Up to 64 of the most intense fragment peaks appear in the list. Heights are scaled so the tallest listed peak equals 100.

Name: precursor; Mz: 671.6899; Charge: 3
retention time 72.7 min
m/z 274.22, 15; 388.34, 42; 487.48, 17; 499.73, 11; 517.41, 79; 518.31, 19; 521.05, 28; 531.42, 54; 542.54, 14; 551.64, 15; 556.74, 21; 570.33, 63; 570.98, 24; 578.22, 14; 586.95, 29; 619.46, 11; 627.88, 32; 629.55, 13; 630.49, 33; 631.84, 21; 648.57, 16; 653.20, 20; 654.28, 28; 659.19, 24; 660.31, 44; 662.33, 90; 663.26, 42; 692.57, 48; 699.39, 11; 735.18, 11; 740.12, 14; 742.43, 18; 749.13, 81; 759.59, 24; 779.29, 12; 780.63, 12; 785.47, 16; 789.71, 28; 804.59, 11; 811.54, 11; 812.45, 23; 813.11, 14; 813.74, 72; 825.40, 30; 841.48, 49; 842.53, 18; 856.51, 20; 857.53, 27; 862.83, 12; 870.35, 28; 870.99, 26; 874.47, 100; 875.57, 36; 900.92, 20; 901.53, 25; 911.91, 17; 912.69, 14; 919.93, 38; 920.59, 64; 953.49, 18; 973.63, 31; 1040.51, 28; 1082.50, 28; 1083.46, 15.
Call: KEIEELVAQVDELENVR
Match confidence: confident, 99%
Also possible: none
Mods: none; Monoisotopic mass: 2012.0426 Da; Error: +2.6 ppm; Cleavages seen: 11 of 16
Ion assignments: 874.47 [y7], 749.13 [b13^2], 517.41 [y4], 813.74 [b14^2], 570.33 [b10^2], 841.48 [b7], 692.57 [b12^2], 388.34 [y3], 919.93 [b16^2], 875.57 [y7 isotope], 630.49 [y5], 627.88 [b11^2], 973.63 [y8], 586.95 [y10^2], 521.05 [b9^2], 857.53 [y7-17], 759.59 [y6], 856.51 [y7-18], 518.31 [y4 isotope], 842.53 [b7 isotope], 742.43 [b6 or y6-17], 487.48 [y8^2], 274.22 [y2], 551.64 [y9^2], 740.12 [b13-18^2], 629.55 [b5], 804.59 [b14-18^2]

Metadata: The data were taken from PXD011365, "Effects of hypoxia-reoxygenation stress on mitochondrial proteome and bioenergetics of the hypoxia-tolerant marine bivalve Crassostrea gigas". The sample under study is from Magallana gigas. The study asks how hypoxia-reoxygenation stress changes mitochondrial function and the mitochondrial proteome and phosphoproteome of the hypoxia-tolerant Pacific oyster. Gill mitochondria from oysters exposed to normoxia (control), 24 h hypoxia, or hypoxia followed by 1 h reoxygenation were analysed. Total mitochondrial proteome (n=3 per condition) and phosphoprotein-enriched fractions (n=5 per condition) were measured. The protease used was trypsin. Tandem mass spectra were obtained by CID. Expect fragment mass errors of up to 0.5 m/z.